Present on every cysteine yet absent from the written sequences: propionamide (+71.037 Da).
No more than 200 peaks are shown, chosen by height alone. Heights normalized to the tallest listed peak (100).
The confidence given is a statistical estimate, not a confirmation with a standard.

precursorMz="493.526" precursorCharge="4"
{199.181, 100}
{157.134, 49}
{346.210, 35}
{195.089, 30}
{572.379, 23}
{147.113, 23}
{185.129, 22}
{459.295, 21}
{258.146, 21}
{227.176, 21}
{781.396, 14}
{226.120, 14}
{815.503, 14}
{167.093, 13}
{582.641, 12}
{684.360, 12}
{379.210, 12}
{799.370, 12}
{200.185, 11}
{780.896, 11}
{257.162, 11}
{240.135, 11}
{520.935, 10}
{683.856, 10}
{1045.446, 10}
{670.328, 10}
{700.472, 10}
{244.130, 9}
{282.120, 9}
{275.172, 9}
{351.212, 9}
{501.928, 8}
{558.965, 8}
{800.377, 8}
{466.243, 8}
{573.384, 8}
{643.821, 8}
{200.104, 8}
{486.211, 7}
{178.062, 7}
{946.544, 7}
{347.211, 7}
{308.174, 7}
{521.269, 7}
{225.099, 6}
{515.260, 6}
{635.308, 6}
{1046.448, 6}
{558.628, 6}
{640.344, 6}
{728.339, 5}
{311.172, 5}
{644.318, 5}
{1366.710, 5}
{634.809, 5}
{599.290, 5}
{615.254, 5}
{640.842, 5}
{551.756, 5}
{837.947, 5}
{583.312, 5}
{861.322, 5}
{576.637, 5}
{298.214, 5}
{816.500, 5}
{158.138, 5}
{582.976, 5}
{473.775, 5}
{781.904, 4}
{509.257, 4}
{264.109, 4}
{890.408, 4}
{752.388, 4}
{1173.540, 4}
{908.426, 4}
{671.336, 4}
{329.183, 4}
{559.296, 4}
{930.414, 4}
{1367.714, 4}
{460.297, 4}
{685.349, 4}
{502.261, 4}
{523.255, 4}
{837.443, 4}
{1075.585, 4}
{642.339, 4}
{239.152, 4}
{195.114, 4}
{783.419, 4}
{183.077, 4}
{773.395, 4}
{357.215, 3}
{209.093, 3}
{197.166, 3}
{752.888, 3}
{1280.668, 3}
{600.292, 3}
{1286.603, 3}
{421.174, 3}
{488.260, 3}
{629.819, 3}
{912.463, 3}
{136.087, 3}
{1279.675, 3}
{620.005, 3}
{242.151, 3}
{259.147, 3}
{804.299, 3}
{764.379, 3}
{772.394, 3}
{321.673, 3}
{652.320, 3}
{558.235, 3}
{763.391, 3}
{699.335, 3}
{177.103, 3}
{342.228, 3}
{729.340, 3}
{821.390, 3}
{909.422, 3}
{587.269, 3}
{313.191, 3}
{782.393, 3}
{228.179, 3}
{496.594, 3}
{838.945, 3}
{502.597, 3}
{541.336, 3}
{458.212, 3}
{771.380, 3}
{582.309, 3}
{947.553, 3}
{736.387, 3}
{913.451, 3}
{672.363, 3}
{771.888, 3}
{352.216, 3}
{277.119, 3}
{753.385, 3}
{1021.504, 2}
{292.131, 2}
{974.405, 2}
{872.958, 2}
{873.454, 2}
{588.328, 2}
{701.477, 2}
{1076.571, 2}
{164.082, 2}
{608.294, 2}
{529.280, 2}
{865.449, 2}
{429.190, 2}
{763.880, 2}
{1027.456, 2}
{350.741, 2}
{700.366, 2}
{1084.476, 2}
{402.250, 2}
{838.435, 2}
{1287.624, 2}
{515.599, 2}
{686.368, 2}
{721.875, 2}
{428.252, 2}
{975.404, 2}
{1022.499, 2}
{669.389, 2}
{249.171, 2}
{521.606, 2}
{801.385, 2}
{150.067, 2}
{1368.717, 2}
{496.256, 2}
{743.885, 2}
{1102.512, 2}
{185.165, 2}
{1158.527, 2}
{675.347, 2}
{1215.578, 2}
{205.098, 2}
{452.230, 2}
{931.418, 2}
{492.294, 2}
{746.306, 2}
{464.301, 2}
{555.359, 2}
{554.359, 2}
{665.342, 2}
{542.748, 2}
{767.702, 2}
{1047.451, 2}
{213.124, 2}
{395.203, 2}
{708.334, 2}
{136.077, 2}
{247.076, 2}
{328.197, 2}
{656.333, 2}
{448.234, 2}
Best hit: IIALGHSGFEMDKLIAQK
Probability correct: 99%
Could also be: none
Monoisotopic mass: 1970.0659 Da; Intensity explained: 63%; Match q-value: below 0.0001; Organism: Homo sapiens; Measured neutral mass: 1970.075 Da; Order taken from the database: G8-F9
Ions assigned: y1 (147.113) | int IA-CO (157.134) | int IA-CO isotope (158.138) | int GH-CO (167.093) | int GF-CO (177.103) | int IA (185.129) | int GH (195.089) | a2 (199.181) | int AQ (200.104) | a2 isotope (200.185) | int GF (205.098) | int HS (225.099) | b2 (227.176) | b2 isotope (228.179) | int ALG (242.151) | int DK (244.130) | int MD (247.076) | y2-H2O (257.162) | y2-NH3 (258.146) | y2-NH3 isotope (259.147) | int GHS-H2O (264.109) | y2 (275.172) | int FE (277.119) | int GHS (282.120) | int SGF (292.131) | b3 (298.214) | int LGH (308.174) | int IAQ (313.191) | y3-H2O (328.197) | y3-NH3 (329.183) | y6-NH3 2+ (342.228) | y3 (346.210) | y3 isotope (347.211) | y6 2+ (350.741) | int DKL (357.215) | int ALGH (379.210) | int LGHS (395.203) | int SGFE (421.174) | int HSGF (429.190) | y4 (459.295) | y4 isotope (460.297) | y8 2+ (473.775) | y13 3+ (501.928) | y13 3+ isotope (502.261) | y13 3+ 2nd isotope (502.597) | y14 3+ (520.935) | y14 3+ isotope (521.269) | y14 3+ 2nd isotope (521.606) | y15 3+ (558.628) | y15 3+ isotope (558.965) | y15 3+ 2nd isotope (559.296) | y5 (572.379) | y5 isotope (573.384) | y16 3+ (582.309) | y17 3+ (620.005) | y11 2+ (640.344) | y11 2+ isotope (640.842) | y12-NH3 2+ (675.347) | y12 2+ (683.856) | y12 2+ isotope (684.360) | y6 (700.472) | y6 isotope (701.477) | y13 2+ (752.388) | y13 2+ isotope (752.888) | y13 2+ 2nd isotope (753.385) | y14 2+ (780.896) | y14 2+ isotope (781.396) | y14 2+ 2nd isotope (781.904) | y7 (815.503) | y7 isotope (816.500) | y15 2+ (837.443) | y15 2+ isotope (837.947) | y16 2+ (872.958) | y16 2+ isotope (873.454) | y8 (946.544) | y8 isotope (947.553) | y9 (1075.585) | y11 (1279.675) | y11 isotope (1280.668) | y12 (1366.710) | y12 isotope (1367.714) | y12 2nd isotope (1368.717)

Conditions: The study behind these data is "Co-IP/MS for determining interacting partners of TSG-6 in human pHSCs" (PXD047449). The sample derives from Homo sapiens. Conditions of this sample: material: primary hepatic stellate cells; treatment: recombinant His-tagged TSG-6; time: 2 h; extract: anti-His tag co-immunoprecipitation. The digesting enzyme was trypsin. Recorded with HCD fragmentation (instrument: Orbitrap Fusion).